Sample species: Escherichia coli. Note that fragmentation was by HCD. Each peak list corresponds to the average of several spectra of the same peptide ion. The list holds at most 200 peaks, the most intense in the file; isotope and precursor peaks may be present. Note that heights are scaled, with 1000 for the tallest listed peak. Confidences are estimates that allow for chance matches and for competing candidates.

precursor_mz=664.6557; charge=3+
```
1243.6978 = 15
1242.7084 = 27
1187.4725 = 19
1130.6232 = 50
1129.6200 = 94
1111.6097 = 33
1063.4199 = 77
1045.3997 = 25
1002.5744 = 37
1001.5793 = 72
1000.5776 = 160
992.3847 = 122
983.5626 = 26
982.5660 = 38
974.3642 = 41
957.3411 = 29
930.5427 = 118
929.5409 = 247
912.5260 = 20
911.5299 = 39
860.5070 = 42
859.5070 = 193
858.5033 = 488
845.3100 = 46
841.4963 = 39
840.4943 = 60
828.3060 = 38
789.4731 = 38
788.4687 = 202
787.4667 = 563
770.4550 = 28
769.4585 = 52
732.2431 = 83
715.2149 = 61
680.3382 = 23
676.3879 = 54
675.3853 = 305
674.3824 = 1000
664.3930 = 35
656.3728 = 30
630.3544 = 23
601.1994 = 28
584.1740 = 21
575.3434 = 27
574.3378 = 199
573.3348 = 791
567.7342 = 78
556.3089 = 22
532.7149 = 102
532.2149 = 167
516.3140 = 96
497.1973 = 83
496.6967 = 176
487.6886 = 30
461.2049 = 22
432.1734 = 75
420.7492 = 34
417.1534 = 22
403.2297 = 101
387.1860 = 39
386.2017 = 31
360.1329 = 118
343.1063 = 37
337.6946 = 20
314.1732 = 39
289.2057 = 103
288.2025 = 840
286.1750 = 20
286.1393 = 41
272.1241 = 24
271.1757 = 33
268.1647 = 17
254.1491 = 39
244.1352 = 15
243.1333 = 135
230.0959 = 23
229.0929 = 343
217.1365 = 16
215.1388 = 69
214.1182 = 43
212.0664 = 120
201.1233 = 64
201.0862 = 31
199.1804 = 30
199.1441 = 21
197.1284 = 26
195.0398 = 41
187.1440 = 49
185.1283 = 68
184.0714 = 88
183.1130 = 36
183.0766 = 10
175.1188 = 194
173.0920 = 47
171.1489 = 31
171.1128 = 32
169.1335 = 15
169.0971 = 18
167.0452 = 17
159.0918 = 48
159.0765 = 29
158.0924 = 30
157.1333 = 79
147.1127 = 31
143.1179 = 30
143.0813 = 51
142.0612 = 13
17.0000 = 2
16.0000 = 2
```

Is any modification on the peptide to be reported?
Yes, list deamidation on N5.

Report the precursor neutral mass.
1990.945 Da = 3 × (m/z − 1.00728).

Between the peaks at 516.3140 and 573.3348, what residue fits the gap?
Peak-to-peak difference 57.0208; matches glycine (G), residue mass 57.0215.

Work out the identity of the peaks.
- AA internal, 143.0813
- GL-CO internal, 143.1179
- AL-CO internal, 157.1333
- y1-NH3, 158.0924
- TG internal, 159.0765
- GL internal, 171.1128
- EA-CO internal, 173.0920
- y1, 175.1188
- EA-H2O internal, 183.0766
- AL internal, 185.1283
- LT-CO internal, 187.1440
- LT-H2O internal, 197.1284
- EA internal, 201.0862
- b2-NH3, 212.0664
- AAA internal, 214.1182
- LT internal, 215.1388
- b2, 229.0929
- b2 13C, 230.0959
- LE internal, 243.1333
- LE internal 13C, 244.1352
- ALT-H2O internal, 268.1647
- y2-NH3, 271.1757
- EAA internal, 272.1241
- GLD internal, 286.1393
- ALT internal, 286.1750
- y2, 288.2025
- y2 13C, 289.2057
- LEA internal, 314.1732
- y6++, 337.6946
- b3-NH3, 343.1063
- b3, 360.1329
- y3-NH3, 386.2017
- TGLD internal, 387.1860
- y3, 403.2297
- b4, 417.1534
- y8-H2O++, 420.7492
- SMLE internal, 461.2049
- y4, 516.3140
- y5-NH3, 556.3089
- y5, 573.3348
- y5 13C, 574.3378
- y5 13C2, 575.3434
- b6-H2O, 601.1994
- y6-H2O, 656.3728
- y6, 674.3824
- y6 13C, 675.3853
- y6 13C2, 676.3879
- b7-H2O, 732.2431
- y7-H2O, 769.4585
- y7-H2O 13C, 770.4550
- y7, 787.4667
- y7 13C, 788.4687
- y7 13C2, 789.4731
- y8-H2O, 840.4943
- y8-H2O 13C, 841.4963
- y8, 858.5033
- y8 13C, 859.5070
- y8 13C2, 860.5070
- y9-H2O, 911.5299
- y9-H2O 13C, 912.5260
- y9, 929.5409
- y9 13C, 930.5427
- b9-H2O, 974.3642
- y10-H2O, 982.5660
- y10-H2O 13C, 983.5626
- b9, 992.3847
- y10, 1000.5776
- y10 13C, 1001.5793
- y10 13C2, 1002.5744
- b10-H2O, 1045.3997
- b10, 1063.4199
- y11-H2O, 1111.6097
- y11, 1129.6200
- y11 13C, 1130.6232
- b12-H2O, 1187.4725
- y12, 1242.7084
- y12 13C, 1243.6978

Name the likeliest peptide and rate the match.
1) NNMGN[Deamidated]SMLEAAALTGLDLR (99%)

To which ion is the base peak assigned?
Peak m/z 674.3824 -> y6: the last 6 residues (TGLDLR), charge 1+.

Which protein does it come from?
Ornithine carbamoyltransferase subunit I (argI, P04391), residues 167 to 185; the same sequence is also encoded elsewhere (other genes: 1).

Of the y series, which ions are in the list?
y1, y2, y3, y4, y5, y6, y7, y8, y9, y10, y11 and y12.

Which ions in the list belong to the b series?
b2, b3, b4, b9 and b10.